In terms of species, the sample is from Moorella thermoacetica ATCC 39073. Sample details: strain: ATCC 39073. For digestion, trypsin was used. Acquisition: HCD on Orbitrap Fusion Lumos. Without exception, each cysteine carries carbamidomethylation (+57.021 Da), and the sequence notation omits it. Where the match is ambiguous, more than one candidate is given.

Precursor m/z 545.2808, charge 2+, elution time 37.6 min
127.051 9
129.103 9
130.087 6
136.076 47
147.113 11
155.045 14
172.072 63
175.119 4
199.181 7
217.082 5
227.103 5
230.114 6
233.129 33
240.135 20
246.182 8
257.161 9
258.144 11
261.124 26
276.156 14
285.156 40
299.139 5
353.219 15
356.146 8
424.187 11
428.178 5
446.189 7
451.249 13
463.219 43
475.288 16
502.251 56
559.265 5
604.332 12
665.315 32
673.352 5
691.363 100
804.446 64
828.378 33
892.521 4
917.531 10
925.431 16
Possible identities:
#1 MGPPLQYQR: low, 60%
#2 none of these: low, 40%
Precursor neutral mass: 1088.547 Da
Matched peaks:
175.119  y1 +R
804.446  y6
451.249  y7^2 +P
136.076  Imm-Y